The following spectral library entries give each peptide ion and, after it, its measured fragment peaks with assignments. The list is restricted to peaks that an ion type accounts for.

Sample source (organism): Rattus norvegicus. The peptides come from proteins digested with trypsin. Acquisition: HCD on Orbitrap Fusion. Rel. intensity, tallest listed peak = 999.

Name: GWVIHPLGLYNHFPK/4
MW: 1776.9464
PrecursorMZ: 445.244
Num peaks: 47
110.07 999 Imm-H
120.08 109 Imm-F
129.10 130 y1-H2O
130.09 73 y1-NH3
136.08 316 Imm-Y
147.11 99 y1
159.09 129 Imm-W
183.15 278 internal PL-CO
185.16 328 internal VI-CO
211.14 90 internal PL
213.16 62 internal VI
216.11 887 a2
223.16 103 internal IH-CO
226.10 41 b2-H2O
226.15 74 y2-H2O
235.12 109 internal HP
244.11 673 b2
244.16 362 y2
251.15 252 internal IH
252.11 31 internal NH
264.65 40 y4++
268.17 87 internal PLG
285.13 42 internal HF
343.17 36 b3
350.22 344 internal VIH
381.25 40 internal PLGL
391.23 140 y3
394.69 33 y6-NH3++
395.89 139 y10+++
399.18 82 internal NHF
403.20 46 y6++
441.57 467 y11+++
479.27 57 y12+++
488.26 87 y8++
512.29 132 y13+++
528.29 58 y4
544.80 108 y9++
584.81 74 y10-NH3++
593.32 648 b5
642.33 123 y5
661.86 176 y11++
805.40 140 y6
958.48 50 y8-NH3
975.50 266 y8
1088.58 107 y9
1185.64 67 y10
1186.65 69 y10 isotope
Probability correct: 0.99

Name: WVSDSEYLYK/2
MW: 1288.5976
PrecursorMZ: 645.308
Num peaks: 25
129.10 62 y1-H2O
130.09 27 y1-NH3
136.08 103 Imm-Y
147.11 95 y1
159.09 458 Imm-W
203.07 12 internal SD
249.16 12 internal YL-CO
258.16 951 a2
277.16 20 internal YL
286.15 145 b2
292.17 19 y2-H2O
310.18 136 y2
373.19 14 b3
380.15 30 internal SEY
419.14 41 internal SDSE
423.26 99 y3
493.23 34 internal SEYL
586.32 97 y4
715.36 45 y5
802.40 152 y6
917.42 131 y7
986.44 48 y8-H2O
1004.46 999 y8
1085.51 20 y9-H2O
1103.53 239 y9
Probability correct: 0.99